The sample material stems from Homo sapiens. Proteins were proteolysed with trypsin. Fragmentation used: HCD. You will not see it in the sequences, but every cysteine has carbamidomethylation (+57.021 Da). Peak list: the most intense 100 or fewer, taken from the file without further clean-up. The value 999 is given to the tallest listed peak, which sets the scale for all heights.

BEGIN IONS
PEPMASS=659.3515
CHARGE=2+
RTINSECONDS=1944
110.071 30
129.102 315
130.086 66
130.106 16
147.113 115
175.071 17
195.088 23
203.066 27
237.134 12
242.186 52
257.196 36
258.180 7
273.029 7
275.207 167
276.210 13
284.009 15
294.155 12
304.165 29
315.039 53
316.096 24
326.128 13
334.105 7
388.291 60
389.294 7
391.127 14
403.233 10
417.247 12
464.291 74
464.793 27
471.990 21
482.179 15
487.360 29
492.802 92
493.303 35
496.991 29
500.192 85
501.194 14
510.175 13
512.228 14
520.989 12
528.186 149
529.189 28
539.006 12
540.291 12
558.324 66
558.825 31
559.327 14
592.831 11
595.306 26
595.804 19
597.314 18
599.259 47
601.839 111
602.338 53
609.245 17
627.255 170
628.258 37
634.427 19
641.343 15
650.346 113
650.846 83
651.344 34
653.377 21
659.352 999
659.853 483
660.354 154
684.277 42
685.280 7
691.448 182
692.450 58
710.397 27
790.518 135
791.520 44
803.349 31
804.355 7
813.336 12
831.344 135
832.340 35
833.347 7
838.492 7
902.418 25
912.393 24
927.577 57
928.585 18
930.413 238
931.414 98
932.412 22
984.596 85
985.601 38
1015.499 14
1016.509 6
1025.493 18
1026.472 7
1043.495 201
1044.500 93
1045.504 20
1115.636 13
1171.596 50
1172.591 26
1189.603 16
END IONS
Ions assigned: 147.113 [y1 +K], 275.207 [y2 +K], 388.291 [y3 +I], 487.360 [y4 +V], 634.427 [y5 +F], 691.448 [y6 +G], 790.518 [y7 +V], 927.577 [y8 +H], 464.291 [y8(2+)], 984.596 [y9 +G], 492.802 [y9(2+)], 1115.636 [y10 +M], 558.324 [y10(2+)], 601.839 [y11(2+) +S], 203.066 [b2 +DS], 334.105 [b3 +M], 391.127 [b4 +G], 528.186 [b5 +H], 627.255 [b6 +V], 684.277 [b7 +G], 831.344 [b8 +F], 930.413 [b9 +V], 1043.495 [b10 +I], 1171.596 [b11 +K], 129.102 [y1-H2O], 130.086 [y1-NH3], 257.196 [y2-H2O], 258.180 [y2-NH3], 592.831 [y11-H2O(2+)], 316.096 [b3-H2O], 510.175 [b5-H2O], 609.245 [b6-H2O], 813.336 [b8-H2O], 912.393 [b9-H2O], 1025.493 [b10-H2O], 175.071 [a2], 500.192 [a5], 599.259 [a6], 803.349 [a8], 902.418 [a9], 1015.499 [a10], 650.346 [parent-H2O(2+)], 659.352 [parent(2+)], 195.088 [internal GH], 237.134 [internal HV], 242.186 [internal IK], 294.155 [internal GHV], 304.165 [internal VGF], 326.128 [internal MGH], 403.233 [internal VGFV], 417.247 [internal GFVI], 110.071 [H immonium], 130.106 [y1-H2O 13C], 276.210 [y2 13C], 389.294 [y3 13C], 464.793 [y8(2+) 13C], 493.303 [y9(2+) 13C], 501.194 [a5 13C], 529.189 [b5 13C], 558.825 [y10(2+) 13C], 559.327 [y10(2+) 13C2], 602.338 [y11(2+) 13C], 628.258 [b6 13C], 650.846 [parent-H2O(2+) 13C], 651.344 [parent-H2O(2+) 13C2], 659.853 [parent(2+) 13C], 660.354 [parent(2+) 13C2], 685.280 [b7 13C], 692.450 [y6 13C], 791.520 [y7 13C], 804.355 [a8 13C], 832.340 [b8 13C], 833.347 [b8 13C2], 928.585 [y8 13C], 931.414 [b9 13C], 932.412 [b9 13C2], 985.601 [y9 13C], 1016.509 [a10 13C], 1044.500 [b10 13C], 1045.504 [b10 13C2], 1172.591 [b11 13C]
Interpretation: DSMGHVGFVIKK, 99%
Mods: none
Precursor mass error: -2.0 ppm
Intensity explained: 94%
Protein match: Syntenin-2 (SDCBP2, Q9H190)
Location: 198-209
Organism: Homo sapiens
Stretches of unproven order: none